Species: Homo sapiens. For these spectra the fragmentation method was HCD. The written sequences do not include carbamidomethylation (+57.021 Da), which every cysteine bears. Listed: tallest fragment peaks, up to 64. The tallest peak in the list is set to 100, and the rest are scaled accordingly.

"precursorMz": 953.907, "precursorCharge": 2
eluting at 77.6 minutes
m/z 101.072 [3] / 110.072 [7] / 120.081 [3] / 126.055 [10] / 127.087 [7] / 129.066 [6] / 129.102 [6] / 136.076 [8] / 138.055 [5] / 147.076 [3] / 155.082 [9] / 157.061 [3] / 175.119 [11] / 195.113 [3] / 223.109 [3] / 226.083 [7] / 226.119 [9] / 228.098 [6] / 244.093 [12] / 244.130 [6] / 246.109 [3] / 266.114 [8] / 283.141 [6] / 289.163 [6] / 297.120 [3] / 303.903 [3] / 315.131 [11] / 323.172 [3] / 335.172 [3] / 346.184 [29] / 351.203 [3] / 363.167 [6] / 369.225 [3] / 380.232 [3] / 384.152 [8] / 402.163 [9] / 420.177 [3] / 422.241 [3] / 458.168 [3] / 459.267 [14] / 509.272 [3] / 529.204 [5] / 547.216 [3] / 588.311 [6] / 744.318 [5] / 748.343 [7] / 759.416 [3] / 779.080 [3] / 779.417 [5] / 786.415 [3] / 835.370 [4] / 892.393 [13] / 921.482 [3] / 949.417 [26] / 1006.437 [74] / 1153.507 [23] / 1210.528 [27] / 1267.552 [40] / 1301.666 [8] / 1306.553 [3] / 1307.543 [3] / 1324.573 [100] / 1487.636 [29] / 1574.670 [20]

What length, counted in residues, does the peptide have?
Its length is 21 residues.

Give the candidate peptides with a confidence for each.
SSSASYGGGFGGGSCQ(deam)LGGGR
Certainty: 99%

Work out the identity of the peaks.
120.081: immonium F | 136.076: immonium Y | 147.076: a2 | 157.061: b2-H2O | 175.119: y1 | 228.098: internal SSA-H2O | 244.093: b3-H2O | 246.109: internal SSA | 289.163: y3 | 315.131: b4-H2O | 346.184: y4 | 402.163: b5-H2O | 420.177: b5 | 459.267: y5 | 588.311: y6 | 744.318: y16(2+) | 748.343: y7 | 835.370: y8 | 892.393: y9 | 949.417: y10 | 1006.437: y11 | 1153.507: y12 | 1210.528: y13 | 1267.552: y14 | 1306.553: y15-H2O | 1307.543: y15-NH3 | 1324.573: y15 | 1487.636: y16 | 1574.670: y17

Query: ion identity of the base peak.
At m/z 1324.573 the ion is y15, which denotes the last 15 residues (GGGFGGGSCQLGGGR), charge 1+.